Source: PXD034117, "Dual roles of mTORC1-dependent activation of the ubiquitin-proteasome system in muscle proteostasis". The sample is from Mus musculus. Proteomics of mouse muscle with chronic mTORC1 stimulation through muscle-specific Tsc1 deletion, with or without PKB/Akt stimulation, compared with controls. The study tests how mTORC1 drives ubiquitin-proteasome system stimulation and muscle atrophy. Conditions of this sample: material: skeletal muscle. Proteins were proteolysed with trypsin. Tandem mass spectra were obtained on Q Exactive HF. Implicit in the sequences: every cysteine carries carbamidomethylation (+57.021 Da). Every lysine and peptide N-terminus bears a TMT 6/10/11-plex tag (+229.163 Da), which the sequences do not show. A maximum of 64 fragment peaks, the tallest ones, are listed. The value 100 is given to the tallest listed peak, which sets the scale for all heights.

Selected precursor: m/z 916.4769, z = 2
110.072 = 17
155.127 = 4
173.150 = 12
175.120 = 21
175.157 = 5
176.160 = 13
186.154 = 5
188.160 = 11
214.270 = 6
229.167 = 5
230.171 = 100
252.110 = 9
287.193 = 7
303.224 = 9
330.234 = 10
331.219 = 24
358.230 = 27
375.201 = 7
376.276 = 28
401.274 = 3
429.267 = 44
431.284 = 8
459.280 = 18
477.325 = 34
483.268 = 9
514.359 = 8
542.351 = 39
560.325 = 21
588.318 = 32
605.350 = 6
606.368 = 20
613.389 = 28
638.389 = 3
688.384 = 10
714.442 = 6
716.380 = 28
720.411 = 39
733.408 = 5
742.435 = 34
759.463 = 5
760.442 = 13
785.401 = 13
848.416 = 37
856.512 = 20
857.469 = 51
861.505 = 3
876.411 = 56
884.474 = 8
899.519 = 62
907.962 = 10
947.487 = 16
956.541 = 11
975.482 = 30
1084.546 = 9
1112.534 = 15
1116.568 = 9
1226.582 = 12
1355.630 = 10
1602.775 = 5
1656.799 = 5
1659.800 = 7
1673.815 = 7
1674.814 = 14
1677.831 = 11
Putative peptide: TQEQCVHNETK
Posterior probability: 99%
PTMs: only the fixed ones; Elemental formula: C70[13C]8H128N20[15N]2O26S; Share of listed intensity explained: 58%; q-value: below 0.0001
Explained peaks: 110.072 -> Imm-H | 230.171 -> whole tag | 252.110 -> internal HN | 303.224 -> a(1) | 331.219 -> b(1) | 376.276 -> y(1) | 431.284 -> a(2) | 459.280 -> b(2) | 477.325 -> y(2) | 560.325 -> a(3) | 588.318 -> b(3) | 606.368 -> y(3) | 688.384 -> a(4) | 716.380 -> b(4) | 720.411 -> y(4) | 848.416 -> a(5) | 857.469 -> y(5) | 876.411 -> b(5) | 907.962 -> precursor-NH3++ | 947.487 -> a(6) | 956.541 -> y(6) | 975.482 -> b(6) | 1084.546 -> a(7) | 1112.534 -> b(7) | 1116.568 -> y(7) | 1226.582 -> b(8) | 1355.630 -> b(9)